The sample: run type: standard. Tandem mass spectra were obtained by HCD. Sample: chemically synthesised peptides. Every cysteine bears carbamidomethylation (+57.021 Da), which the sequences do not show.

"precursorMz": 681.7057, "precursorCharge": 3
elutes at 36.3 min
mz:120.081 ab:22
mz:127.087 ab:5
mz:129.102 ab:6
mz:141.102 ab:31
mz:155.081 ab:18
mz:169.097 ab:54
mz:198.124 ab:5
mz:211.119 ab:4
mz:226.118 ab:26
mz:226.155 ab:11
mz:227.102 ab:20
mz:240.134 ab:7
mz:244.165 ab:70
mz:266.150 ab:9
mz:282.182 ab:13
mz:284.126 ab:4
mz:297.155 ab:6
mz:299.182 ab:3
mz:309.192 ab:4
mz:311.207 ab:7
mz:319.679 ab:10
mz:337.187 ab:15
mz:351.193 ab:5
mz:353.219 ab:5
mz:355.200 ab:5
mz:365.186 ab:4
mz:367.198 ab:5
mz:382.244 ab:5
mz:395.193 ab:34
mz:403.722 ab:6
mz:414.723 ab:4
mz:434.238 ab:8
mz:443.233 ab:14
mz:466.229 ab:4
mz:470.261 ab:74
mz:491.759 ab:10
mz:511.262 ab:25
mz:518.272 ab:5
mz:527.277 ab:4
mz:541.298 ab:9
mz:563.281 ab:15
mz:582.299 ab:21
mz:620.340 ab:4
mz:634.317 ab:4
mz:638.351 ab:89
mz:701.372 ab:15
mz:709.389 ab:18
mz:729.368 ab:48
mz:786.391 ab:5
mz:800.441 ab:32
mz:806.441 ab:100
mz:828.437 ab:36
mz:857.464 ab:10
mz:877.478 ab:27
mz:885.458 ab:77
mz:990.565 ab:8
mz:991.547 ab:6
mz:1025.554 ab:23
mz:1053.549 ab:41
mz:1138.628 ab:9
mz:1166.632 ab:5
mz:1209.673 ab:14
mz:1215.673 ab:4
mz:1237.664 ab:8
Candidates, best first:
1. ARAPDAFVGPALAPAPAPEPK | 0.99
Formula: C94H147N25O26; Matched intensity: 95%; Bonds covered: 15 of 20; Precursor neutral mass: 2042.095 Da; Order not shown by the fragments: A1-A3, P4-D5, P18-E19, P20-K21
Assigned peaks: 120.081 immonium F | 127.087 internal-GP-CO | 129.102 y1-H2O | 141.102 internal-AP-CO | 155.081 internal-GP | 169.097 internal-AP | 211.119 b2-NH3 | 226.118 internal-GPA | 226.155 y2-H2O | 227.102 internal-PE | 240.134 internal-APA | 244.165 y2 | 266.150 internal-PAP | 282.182 internal-PAL | 284.126 internal-APD | 299.182 b3 | 319.679 y6²⁺ | 337.187 internal-APAP | 353.219 internal-PALA | 355.200 y7²⁺ | 365.186 b7²⁺ | 395.193 internal-PAPE | 403.722 y8²⁺ | 414.723 b8²⁺ | 434.238 internal-PAPAP | 443.233 b9²⁺ | 470.261 y4 | 491.759 b10²⁺ | 511.262 b5 | 518.272 b11-H2O²⁺ | 527.277 b11²⁺ | 541.298 y5 | 563.281 internal-PAPAPE | 582.299 b6 | 620.340 y6-H2O | 638.351 y6 | 701.372 a7 | 709.389 y7 | 729.368 b7 | 800.441 a8 | 806.441 y8 | 828.437 b8 | 857.464 a9 | 877.478 y9 | 885.458 b9 | 990.565 y10 | 1025.554 a11 | 1053.549 b11 | 1166.632 b12 | 1209.673 a13 | 1215.673 y13 | 1237.664 b13